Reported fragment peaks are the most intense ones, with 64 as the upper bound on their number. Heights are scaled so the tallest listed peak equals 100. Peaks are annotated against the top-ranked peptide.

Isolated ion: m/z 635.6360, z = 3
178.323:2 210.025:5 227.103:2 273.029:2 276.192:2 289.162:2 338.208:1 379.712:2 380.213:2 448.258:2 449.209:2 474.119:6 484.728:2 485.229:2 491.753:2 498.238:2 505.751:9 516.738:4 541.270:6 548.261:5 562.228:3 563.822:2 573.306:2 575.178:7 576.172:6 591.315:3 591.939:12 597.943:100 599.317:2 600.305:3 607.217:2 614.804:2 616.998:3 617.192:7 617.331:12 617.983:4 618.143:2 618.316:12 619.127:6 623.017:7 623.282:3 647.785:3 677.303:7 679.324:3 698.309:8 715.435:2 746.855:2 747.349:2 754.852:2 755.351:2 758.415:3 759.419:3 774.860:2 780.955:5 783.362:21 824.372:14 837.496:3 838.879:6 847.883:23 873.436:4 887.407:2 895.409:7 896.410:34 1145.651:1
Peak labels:
m/z 289.162: y3+
m/z 548.261: y5+
m/z 677.303: y6+
m/z 824.372: y7+
m/z 895.409: y8+
m/z 516.738: y9++
m/z 647.785: y11++
m/z 698.309: y12++
m/z 754.852: y13++
m/z 783.362: y14++
m/z 847.883: y15++
m/z 896.410: y16++
m/z 597.943: y16+++
m/z 758.415: b7+
m/z 873.436: b8+
m/z 505.751: b9++
m/z 541.270: b10++
m/z 614.804: b11++
m/z 679.324: b12++
m/z 838.879: y15-H2O++
m/z 887.407: y16-H2O++
m/z 755.351: y13++ M+1
Potential peptides:
#1 IPEGLTFDHAFEC(cam)VGGR 99%
Error: -1.3 ppm
Intensity explained: 64%
Backbone bonds with an ion: 13 of 16
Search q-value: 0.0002
Observed mass: 1903.886 Da
Order not fixed by the main ion series: C13-V14, G15-R17

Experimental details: The sample analysed here came from Staphylococcus aureus. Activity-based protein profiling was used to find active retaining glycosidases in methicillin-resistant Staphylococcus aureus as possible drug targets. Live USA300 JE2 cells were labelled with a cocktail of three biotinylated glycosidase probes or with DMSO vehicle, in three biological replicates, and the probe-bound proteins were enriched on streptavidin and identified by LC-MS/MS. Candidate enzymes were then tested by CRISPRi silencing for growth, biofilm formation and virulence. Recorded for this sample: strain: USA300 JE2; material: cells; medium: tryptic soy agar with 100 mM MgCl2; time: 24 h growth; extract: streptavidin enrichment of probe-labelled proteins. Cleavage enzyme: trypsin. Peptides were fragmented with CID and the spectra were recorded on LTQ Orbitrap.